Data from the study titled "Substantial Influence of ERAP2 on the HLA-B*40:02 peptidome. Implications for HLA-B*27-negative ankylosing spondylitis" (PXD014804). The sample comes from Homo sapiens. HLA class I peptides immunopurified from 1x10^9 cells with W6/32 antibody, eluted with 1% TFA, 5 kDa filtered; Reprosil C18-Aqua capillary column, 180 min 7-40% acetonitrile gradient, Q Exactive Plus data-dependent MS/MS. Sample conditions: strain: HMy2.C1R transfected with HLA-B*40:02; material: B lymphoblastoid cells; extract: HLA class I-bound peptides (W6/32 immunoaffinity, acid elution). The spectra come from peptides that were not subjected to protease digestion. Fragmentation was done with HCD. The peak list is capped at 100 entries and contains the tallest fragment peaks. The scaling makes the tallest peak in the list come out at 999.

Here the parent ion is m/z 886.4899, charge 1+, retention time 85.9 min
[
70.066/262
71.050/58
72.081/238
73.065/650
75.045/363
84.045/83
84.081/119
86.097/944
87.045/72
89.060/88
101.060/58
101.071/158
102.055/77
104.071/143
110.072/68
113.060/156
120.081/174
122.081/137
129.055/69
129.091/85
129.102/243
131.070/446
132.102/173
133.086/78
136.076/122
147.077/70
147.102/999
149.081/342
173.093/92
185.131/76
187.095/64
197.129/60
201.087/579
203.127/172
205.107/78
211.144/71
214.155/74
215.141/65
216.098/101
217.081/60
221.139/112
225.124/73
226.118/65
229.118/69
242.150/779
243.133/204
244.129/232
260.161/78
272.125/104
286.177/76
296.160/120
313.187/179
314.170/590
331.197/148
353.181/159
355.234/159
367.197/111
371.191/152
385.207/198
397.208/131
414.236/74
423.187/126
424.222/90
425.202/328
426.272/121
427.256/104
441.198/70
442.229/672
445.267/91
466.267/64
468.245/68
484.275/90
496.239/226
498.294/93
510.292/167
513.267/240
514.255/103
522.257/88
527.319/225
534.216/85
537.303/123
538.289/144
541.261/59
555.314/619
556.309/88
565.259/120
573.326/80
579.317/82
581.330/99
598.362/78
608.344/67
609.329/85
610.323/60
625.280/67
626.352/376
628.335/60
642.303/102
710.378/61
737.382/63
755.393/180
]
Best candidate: AELQLAEL
P(correct): 70%
Lower-ranked matches: LQAELAEI [25%]
Different peptides fit this precursor.
Peak identities under the best match: immonium L/I 86.097, b4+ 442.229, b5+ 555.314, b3+ 314.170, b2+ 201.087, b6+ 626.352, b4-NH3+ 425.202, a5+ 527.319, y2-H2O+ 243.133, b7+ 755.393, int(QLA) 313.187, y1+ 132.102, int(ELQ-H2O) 353.181, int(LQL) 355.234, immonium Q 101.071, int(ELQ) 371.191, b5-NH3+ 538.289, b5-H2O+ 537.303, int(LQLA) 426.272, y4-H2O+ 427.256, a2+ 173.093, y4+ 445.267, int(ELQL) 484.275, b4-H2O+ 424.222, b6-NH3+ 609.329, immonium E-H2O 84.045, y5+ 573.326, immonium E 102.055, a3+ 286.177, a4+ 414.236, b6-H2O+ 608.344, b7-H2O+ 737.382